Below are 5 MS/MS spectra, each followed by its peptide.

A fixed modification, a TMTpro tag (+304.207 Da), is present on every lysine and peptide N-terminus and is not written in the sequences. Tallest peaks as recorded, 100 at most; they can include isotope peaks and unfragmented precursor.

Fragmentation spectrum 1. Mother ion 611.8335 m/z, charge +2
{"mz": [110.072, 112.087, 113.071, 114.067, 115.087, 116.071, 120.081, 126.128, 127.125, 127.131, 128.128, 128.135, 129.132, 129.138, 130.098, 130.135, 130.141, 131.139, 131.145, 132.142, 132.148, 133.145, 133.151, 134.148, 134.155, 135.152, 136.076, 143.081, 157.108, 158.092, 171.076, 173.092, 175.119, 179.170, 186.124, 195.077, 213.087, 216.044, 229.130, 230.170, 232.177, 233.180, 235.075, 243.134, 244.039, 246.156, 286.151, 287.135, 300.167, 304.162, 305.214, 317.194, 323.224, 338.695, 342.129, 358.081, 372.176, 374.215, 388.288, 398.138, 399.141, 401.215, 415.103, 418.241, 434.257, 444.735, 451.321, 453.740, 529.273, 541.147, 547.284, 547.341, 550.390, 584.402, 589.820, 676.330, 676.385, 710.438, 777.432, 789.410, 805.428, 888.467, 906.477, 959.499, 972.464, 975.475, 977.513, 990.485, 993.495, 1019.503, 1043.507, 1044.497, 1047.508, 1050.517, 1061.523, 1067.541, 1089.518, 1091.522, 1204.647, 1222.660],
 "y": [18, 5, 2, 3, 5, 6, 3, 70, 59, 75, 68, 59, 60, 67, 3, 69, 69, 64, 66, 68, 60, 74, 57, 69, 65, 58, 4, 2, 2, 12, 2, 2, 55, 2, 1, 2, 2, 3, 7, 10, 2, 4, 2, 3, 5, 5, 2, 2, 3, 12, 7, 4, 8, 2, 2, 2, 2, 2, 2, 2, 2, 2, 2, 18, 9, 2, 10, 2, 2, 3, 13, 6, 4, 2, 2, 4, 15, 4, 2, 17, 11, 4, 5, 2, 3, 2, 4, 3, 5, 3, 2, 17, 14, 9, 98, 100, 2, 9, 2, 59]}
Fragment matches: 175.119 y1, 246.156 y2, 317.194 y3, 418.241 y4, 547.284 y5, 676.330 y6, 789.410 y7, 434.257 b1, 547.341 b2, 676.385 b3, 805.428 b4, 906.477 b5, 977.513 b6, 157.108 y1-H2O, 158.092 y1-NH3, 229.130 y2-NH3, 300.167 y3-NH3, 401.215 y4-NH3, 529.273 y5-H2O, 888.467 b5-H2O, 959.499 b6-H2O, 777.432 a4, 1222.660 precursor, 372.176 int LEE, 112.087 imm. R-NH3, 305.214 tag ion, 126.128 tag reporter, 127.125 tag reporter, 127.131 tag reporter, 128.128 tag reporter, 128.135 tag reporter, 129.132 tag reporter, 129.138 tag reporter, 130.135 tag reporter, 130.141 tag reporter, 131.139 tag reporter, 131.145 tag reporter, 132.142 tag reporter, 132.148 tag reporter, 133.145 tag reporter, 133.151 tag reporter, 134.148 tag reporter, 134.155 tag reporter, 135.152 tag reporter
Peptide call: ELEETAAR (0.99)
Modifications: only the fixed ones; Theoretical neutral mass: 1221.6526 Da

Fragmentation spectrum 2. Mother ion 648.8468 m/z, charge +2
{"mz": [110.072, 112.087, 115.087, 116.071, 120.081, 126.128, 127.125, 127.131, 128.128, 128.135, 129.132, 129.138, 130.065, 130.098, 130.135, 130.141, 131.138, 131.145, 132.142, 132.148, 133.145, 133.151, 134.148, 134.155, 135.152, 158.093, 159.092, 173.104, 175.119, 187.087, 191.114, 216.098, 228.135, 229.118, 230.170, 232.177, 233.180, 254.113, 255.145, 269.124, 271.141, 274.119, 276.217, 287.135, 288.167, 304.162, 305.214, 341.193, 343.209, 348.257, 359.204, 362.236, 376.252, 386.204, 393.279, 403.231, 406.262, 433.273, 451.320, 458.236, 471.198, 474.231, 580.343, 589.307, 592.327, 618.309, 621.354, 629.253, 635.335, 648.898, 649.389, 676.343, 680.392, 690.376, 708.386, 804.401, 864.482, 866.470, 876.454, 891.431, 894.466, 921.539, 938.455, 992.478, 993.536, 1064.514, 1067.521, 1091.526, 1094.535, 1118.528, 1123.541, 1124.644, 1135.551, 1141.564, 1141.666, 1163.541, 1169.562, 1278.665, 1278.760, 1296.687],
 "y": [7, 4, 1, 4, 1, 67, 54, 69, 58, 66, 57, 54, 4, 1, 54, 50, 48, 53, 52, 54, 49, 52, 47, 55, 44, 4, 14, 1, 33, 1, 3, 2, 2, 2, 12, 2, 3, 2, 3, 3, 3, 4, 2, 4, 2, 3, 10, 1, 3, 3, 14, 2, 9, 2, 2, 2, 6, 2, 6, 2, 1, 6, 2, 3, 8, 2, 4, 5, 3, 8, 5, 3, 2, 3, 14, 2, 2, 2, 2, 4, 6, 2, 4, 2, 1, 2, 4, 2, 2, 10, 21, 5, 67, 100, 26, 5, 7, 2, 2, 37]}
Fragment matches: 175.119 y1, 304.162 y2, 403.231 y3, 589.307 y4, 676.343 y5, 804.401 y6, 891.431 y7, 406.262 b1, 621.354 b3, 708.386 b4, 894.466 b5, 993.536 b6, 158.093 y1-NH3, 287.135 y2-NH3, 386.204 y3-NH3, 690.376 b4-H2O, 876.454 b5-H2O, 680.392 a4, 866.470 a5, 1296.687 precursor, 112.087 imm. R-NH3, 159.092 imm. W, 305.214 tag ion, 126.128 tag reporter, 127.125 tag reporter, 127.131 tag reporter, 128.128 tag reporter, 128.135 tag reporter, 129.132 tag reporter, 129.138 tag reporter, 130.135 tag reporter, 130.141 tag reporter, 131.138 tag reporter, 131.145 tag reporter, 132.142 tag reporter, 132.148 tag reporter, 133.145 tag reporter, 133.151 tag reporter, 134.148 tag reporter, 134.155 tag reporter, 135.152 tag reporter
Peptide call: TSQSWVER (0.99)
Modifications: only the fixed ones; Theoretical neutral mass: 1295.6795 Da; Protein's organism: Homo sapiens

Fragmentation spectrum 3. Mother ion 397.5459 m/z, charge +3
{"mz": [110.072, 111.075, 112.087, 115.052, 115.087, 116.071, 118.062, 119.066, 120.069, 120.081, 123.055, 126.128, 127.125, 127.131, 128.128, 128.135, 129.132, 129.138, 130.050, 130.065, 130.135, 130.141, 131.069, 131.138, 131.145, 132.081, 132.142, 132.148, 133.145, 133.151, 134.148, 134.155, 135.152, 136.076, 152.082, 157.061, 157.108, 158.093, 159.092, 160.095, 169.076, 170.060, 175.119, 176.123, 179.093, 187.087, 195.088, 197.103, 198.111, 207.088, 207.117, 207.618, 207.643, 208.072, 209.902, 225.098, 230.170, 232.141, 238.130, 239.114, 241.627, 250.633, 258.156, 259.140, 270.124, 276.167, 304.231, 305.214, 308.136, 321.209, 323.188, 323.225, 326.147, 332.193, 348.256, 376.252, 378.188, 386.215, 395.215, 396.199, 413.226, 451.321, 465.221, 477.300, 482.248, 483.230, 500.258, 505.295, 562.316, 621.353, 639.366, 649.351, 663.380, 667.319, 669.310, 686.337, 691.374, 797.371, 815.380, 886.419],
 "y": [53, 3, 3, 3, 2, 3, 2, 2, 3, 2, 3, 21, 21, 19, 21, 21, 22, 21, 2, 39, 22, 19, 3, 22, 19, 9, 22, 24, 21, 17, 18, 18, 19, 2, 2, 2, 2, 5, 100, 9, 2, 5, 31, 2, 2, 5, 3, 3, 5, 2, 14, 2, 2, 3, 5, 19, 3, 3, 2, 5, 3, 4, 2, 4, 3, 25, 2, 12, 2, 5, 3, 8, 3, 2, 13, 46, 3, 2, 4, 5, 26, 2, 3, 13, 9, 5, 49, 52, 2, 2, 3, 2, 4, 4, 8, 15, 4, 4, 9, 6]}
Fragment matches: 175.119 y1, 276.167 y2, 413.226 y3, 207.117 y3 2+, 500.258 y4, 250.633 y4 2+, 686.337 y5, 815.380 y6, 376.252 b1, 505.295 b2, 691.374 b3, 157.108 y1-H2O, 158.093 y1-NH3, 258.156 y2-H2O, 259.140 y2-NH3, 395.215 y3-H2O, 198.111 y3-H2O 2+, 482.248 y4-H2O, 483.230 y4-NH3, 241.627 y4-H2O 2+, 669.310 y5-NH3, 797.371 y6-H2O, 348.256 a1, 477.300 a2, 663.380 a3, 197.103 int SH-CO, 207.088 int SH-H2O, 225.098 int SH, 239.114 int HT, 308.136 int SHT-H2O, 326.147 int SHT, 110.072 imm. H, 112.087 imm. R-NH3, 159.092 imm. W, 305.214 tag ion, 126.128 tag reporter, 127.125 tag reporter, 127.131 tag reporter, 128.128 tag reporter, 128.135 tag reporter, 129.132 tag reporter, 129.138 tag reporter, 130.135 tag reporter, 130.141 tag reporter, 131.138 tag reporter, 131.145 tag reporter, 132.142 tag reporter, 132.148 tag reporter, 133.145 tag reporter, 133.151 tag reporter, 134.148 tag reporter, 134.155 tag reporter, 135.152 tag reporter, 111.075 imm. H isotope, 160.095 imm. W isotope, 176.123 y1 isotope, 207.618 y3 2+ isotope
Peptide call: AEWSHTR (0.99)
Modifications: only the fixed ones; Theoretical neutral mass: 1189.6165 Da; Protein's organism: Homo sapiens

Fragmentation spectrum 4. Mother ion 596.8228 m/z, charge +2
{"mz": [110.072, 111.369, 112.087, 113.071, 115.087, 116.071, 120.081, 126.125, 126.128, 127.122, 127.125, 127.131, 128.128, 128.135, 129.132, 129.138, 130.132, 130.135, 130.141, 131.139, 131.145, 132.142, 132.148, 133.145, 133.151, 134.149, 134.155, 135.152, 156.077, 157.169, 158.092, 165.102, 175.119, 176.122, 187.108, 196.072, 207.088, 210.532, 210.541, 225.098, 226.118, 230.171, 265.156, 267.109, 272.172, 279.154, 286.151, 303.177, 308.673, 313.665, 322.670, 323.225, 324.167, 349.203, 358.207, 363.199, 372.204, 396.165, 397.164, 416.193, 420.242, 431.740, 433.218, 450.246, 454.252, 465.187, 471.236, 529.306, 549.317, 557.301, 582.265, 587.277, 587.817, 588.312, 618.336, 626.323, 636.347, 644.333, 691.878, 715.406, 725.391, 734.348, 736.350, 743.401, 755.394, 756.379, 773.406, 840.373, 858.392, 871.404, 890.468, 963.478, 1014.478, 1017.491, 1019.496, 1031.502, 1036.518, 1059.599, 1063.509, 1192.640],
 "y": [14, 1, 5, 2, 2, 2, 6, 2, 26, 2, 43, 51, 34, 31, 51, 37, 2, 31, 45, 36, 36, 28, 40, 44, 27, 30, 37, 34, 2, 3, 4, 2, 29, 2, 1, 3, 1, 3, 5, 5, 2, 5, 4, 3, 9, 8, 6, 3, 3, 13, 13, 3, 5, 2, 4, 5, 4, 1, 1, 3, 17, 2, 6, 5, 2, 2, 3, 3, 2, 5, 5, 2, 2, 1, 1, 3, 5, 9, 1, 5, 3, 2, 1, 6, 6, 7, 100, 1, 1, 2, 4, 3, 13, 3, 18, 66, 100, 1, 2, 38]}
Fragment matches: 175.119 y1, 303.177 y2, 450.246 y3, 549.317 y4, 636.347 y5, 773.406 y6, 420.242 b1, 557.301 b2, 644.333 b3, 743.401 b4, 372.204 b4 2+, 890.468 b5, 158.092 y1-NH3, 286.151 y2-NH3, 433.218 y3-NH3, 618.336 y5-H2O, 755.394 y6-H2O, 756.379 y6-NH3, 626.323 b3-H2O, 725.391 b4-H2O, 363.199 b4-H2O 2+, 529.306 a2, 715.406 a4, 587.817 precursor-H2O 2+, 1192.640 precursor, 324.167 int HSV, 471.236 int HSVF, 110.072 imm. H, 112.087 imm. R-NH3, 120.081 imm. F, 126.125 tag reporter, 126.128 tag reporter, 127.122 tag reporter, 127.125 tag reporter, 127.131 tag reporter, 128.128 tag reporter, 128.135 tag reporter, 129.132 tag reporter, 129.138 tag reporter, 130.132 tag reporter, 130.135 tag reporter, 130.141 tag reporter, 131.139 tag reporter, 131.145 tag reporter, 132.142 tag reporter, 132.148 tag reporter, 133.145 tag reporter, 133.151 tag reporter, 134.149 tag reporter, 134.155 tag reporter, 135.152 tag reporter, 176.122 y1 isotope
Peptide call: DHSVFQR (0.99)
Modifications: only the fixed ones; Theoretical neutral mass: 1191.6321 Da; Protein's organism: Homo sapiens

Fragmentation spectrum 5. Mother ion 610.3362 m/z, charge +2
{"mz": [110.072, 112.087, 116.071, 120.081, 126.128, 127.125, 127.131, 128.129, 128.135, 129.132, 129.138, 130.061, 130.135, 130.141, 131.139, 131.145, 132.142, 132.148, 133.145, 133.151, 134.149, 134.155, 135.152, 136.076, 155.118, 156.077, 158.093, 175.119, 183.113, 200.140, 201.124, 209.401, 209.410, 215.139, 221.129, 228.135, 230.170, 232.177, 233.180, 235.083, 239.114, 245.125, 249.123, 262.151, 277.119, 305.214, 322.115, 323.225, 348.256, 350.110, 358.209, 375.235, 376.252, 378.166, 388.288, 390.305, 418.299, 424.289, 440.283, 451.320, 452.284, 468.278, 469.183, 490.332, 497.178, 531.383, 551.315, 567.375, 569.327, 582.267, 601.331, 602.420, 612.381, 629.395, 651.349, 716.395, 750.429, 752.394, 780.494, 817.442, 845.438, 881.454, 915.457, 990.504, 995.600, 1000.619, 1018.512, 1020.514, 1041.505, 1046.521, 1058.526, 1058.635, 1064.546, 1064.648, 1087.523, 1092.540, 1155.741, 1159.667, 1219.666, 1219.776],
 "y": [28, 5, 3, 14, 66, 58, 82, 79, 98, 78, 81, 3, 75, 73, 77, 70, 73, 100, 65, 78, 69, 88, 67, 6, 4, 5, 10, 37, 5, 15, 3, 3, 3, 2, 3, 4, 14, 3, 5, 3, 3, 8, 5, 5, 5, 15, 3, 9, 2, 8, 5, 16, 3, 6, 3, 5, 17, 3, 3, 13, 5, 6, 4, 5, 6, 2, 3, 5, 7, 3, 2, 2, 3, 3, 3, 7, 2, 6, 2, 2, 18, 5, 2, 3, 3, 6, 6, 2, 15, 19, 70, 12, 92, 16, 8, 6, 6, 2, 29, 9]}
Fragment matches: 175.119 y1, 262.151 y2, 375.235 y3, 651.349 y5, 752.394 y6, 468.278 b1, 569.327 b2, 716.395 b3, 845.438 b4, 158.093 y1-NH3, 245.125 y2-NH3, 358.209 y3-NH3, 551.315 b2-H2O, 440.283 a1, 817.442 a4, 601.331 precursor-H2O 2+, 1219.666 precursor, 378.166 int TFE, 112.087 imm. R-NH3, 120.081 imm. F, 136.076 imm. Y, 305.214 tag ion, 126.128 tag reporter, 127.125 tag reporter, 127.131 tag reporter, 128.129 tag reporter, 128.135 tag reporter, 129.132 tag reporter, 129.138 tag reporter, 130.135 tag reporter, 130.141 tag reporter, 131.139 tag reporter, 131.145 tag reporter, 132.142 tag reporter, 132.148 tag reporter, 133.145 tag reporter, 133.151 tag reporter, 134.149 tag reporter, 134.155 tag reporter, 135.152 tag reporter
Peptide call: YTFELSR (0.95)
Modifications: only the fixed ones; Theoretical neutral mass: 1218.6569 Da; Protein's organism: Homo sapiens

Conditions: The sample was sourced from Homo sapiens. Protease: trypsin. The instrument used was Q Exactive HF-X. Peaks come from MaxQuant's processed lists, in which most multiply charged fragments are given as 1+.